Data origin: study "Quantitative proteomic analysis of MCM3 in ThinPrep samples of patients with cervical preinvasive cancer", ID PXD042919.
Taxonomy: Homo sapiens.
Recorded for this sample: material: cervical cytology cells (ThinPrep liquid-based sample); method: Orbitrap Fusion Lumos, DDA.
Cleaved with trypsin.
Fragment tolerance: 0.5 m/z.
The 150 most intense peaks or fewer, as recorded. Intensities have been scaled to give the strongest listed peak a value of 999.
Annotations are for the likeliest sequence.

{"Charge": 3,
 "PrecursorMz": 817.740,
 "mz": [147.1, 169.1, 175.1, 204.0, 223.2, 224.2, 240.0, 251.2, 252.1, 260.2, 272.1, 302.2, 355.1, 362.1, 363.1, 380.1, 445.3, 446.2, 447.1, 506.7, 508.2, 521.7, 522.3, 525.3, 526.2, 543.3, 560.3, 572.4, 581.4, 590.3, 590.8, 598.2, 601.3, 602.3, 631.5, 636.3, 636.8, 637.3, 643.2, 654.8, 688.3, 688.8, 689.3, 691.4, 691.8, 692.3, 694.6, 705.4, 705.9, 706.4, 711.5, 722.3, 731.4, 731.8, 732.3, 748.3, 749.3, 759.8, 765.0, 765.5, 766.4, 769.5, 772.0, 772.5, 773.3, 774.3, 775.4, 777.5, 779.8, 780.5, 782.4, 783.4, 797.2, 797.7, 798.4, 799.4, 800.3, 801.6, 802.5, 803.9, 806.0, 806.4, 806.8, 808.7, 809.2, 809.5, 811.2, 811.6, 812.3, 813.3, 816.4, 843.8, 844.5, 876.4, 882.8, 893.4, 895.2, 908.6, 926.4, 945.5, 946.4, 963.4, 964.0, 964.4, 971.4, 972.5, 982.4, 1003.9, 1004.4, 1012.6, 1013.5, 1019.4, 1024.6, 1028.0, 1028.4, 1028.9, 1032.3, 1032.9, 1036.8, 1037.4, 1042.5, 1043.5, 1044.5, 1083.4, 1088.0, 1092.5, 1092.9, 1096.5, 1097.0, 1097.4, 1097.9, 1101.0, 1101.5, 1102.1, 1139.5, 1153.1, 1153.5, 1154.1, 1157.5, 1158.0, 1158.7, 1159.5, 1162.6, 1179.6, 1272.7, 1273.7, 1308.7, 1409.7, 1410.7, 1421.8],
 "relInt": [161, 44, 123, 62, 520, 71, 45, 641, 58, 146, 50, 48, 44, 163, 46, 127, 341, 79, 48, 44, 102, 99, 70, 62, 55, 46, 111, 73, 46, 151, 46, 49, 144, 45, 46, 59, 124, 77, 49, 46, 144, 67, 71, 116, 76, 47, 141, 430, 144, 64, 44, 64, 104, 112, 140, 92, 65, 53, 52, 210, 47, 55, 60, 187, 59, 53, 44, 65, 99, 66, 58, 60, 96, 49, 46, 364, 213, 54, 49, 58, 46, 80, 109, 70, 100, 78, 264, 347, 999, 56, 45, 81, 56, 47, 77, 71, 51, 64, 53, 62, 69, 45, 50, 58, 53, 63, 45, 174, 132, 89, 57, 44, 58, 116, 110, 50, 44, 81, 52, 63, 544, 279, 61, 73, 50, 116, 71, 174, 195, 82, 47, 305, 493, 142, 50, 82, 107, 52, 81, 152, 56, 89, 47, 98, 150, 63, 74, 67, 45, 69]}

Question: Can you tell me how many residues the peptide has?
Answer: A total of 20 residues.

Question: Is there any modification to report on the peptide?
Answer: Nope.

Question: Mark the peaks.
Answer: 147.1 y1; 260.2 y2; 445.3 y4; 560.3 y5; 688.3 y6; 945.5 y8; 1042.5 y9; 1179.6 y10; 590.3 y10^2; 654.8 y11^2; 1421.8 y12; 711.5 y12^2; 779.8 y13^2; 843.8 y14^2; 908.6 y15^2; 972.5 y16^2; 691.4 y17^3; 1101.0 y18^2; 1158.0 y19^2; 251.2 b2; 380.1 b3; 508.2 b4; 636.3 b5; 765.5 b6; 893.4 b7; 1272.7 b10; 636.8 b10^2; 1409.7 b11; 705.4 b11^2; 946.4 b15^2; 1003.9 b16^2; 1032.9 b17^2; 1096.5 b18^2; 731.4 b18^3; 1153.5 b19^2; 543.3 y5-17; 799.4 y7-17; 362.1 b3-18; 748.3 b6-17; 1012.6 b8-18; 223.2 a2; 811.6 p-18^3; 363.1 b3-18 13C; 446.2 y4 13C; 766.4 b6 13C; 800.3 y7-17 13C; 1043.5 y9 13C; 1273.7 b10 13C; 1410.7 b11 13C

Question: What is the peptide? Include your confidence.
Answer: HLEQQEKHLEHPEQQDGQLK, 99%

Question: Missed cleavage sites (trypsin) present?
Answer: It contains 1, located after K7.

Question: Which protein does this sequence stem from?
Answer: Involucrin (IVL, P07476), residues 502 to 521.

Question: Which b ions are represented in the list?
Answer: b2, b3, b4, b5, b6, b7, b10, b11, b15, b16, b17, b18 and b19.

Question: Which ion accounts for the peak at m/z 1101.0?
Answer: The ion y18^2 accounts for m/z 1101.0: the last 18 residues (EQQEKHLEHPEQQDGQLK), charge 2+.